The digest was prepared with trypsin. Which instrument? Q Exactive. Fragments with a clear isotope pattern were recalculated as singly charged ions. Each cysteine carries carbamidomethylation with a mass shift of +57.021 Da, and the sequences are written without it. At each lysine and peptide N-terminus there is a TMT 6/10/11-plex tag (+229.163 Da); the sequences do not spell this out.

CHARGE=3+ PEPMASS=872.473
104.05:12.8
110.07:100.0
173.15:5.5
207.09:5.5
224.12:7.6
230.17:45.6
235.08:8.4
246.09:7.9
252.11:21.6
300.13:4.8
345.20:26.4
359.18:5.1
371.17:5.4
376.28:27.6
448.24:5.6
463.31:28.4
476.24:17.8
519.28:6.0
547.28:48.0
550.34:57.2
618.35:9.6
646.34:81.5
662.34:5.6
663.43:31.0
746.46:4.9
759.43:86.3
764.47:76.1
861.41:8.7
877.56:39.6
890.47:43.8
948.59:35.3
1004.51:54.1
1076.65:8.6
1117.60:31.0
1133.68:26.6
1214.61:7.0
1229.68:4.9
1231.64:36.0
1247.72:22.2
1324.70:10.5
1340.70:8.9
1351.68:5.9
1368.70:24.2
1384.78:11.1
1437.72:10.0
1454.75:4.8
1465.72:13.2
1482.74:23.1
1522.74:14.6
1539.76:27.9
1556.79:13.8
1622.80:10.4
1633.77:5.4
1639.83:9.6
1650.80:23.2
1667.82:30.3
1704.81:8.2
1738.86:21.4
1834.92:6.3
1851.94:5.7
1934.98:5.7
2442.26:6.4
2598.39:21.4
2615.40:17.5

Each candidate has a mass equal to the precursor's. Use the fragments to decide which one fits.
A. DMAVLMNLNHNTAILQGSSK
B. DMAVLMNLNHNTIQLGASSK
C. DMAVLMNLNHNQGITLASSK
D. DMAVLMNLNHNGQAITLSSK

Choice D, DMAVLMNLNHNGQAITLSSK. The matched b and y ions number 17 for A, 17 for B, 19 for C and 26 for D.

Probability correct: 0.99
Peak labels: 104.05 imm(M), 110.07 imm(H), 224.12 NH-28 internal, 230.17 whole tag, 246.09 MN internal, 252.11 NH internal, 300.13 NGQ internal, 345.20 b1, 359.18 LMN internal, 371.17 NGQA internal, 376.28 y1, 448.24 a2, 463.31 y2, 476.24 b2, 519.28 a3, 547.28 b3, 550.34 y3, 618.35 a4, 646.34 b4, 663.43 y4, 746.46 y5-18, 759.43 b5, 764.47 y5, 861.41 b14-17^2+, 877.56 y6, 890.47 b6, 948.59 y7, 1004.51 b7, 1076.65 y8, 1117.60 b8, 1133.68 y9, 1214.61 b9-17, 1231.64 b9, 1247.72 y10, 1340.70 a10, 1351.68 b10-17, 1368.70 b10, 1384.78 y11, 1454.75 a11, 1465.72 b11-17, 1482.74 b11, 1522.74 b12-17, 1539.76 b12, 1639.83 a13, 1650.80 b13-17, 1667.82 b13, 1738.86 b14, 1834.92 b15-17, 1851.94 b15, 1934.98 b16-18, 2615.40 precursor